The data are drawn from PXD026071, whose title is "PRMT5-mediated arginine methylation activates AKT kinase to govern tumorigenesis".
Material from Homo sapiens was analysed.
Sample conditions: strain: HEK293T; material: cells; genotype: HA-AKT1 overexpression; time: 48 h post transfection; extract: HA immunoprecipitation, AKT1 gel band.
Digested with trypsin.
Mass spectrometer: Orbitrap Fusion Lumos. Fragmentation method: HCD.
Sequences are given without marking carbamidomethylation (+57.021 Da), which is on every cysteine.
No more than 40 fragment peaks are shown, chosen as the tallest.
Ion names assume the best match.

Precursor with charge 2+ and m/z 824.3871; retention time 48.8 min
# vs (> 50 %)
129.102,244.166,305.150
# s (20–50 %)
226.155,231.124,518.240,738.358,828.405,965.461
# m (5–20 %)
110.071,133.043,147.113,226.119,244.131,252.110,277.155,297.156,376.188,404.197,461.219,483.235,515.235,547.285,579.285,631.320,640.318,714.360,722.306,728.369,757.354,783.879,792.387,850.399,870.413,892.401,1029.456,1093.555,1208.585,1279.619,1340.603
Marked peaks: y1+ (147.113), y2+ (244.166), y3+ (404.197), y4+ (461.219), y5+ (518.240), y6+ (631.320), y8+ (892.401), y9+ (1029.456), y9++ (515.235), y10++ (579.285), b2+ (305.150), b3+ (376.188), b7+ (870.413), y1-H2O+ (129.102), y2-H2O+ (226.155), y7-CH4SO+ (714.360), y8-CH4SO+ (828.405), y9-CH4SO+ (965.461), y9-CH4SO++ (483.235), y10-CH4SO+ (1093.555), y10-CH4SO++ (547.285), y11-CH4SO+ (1208.585), y12-CH4SO+ (1279.619), b6-H2O+ (738.358), b12-CH4SO+ (1340.603), a2+ (277.155), prec-CH4SO++ (792.387), internal DK (244.131), internal HN (252.110), immonium H (110.071), immonium C(cam) (133.043)
Top candidate: (fo)-YIADKHNM(ox)LGGCPK (probable)
Calculated mass: 1646.7545 Da | Error: +3.1 ppm | Backbone bonds with an ion: 12 of 13 | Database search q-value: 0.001 | From protein: Glutathione S-transferase class-mu 26 kDa isozyme (P08515) | Position in protein: 74-87 | Species: Schistosoma japonicum | Neutral mass: 1646.760 Da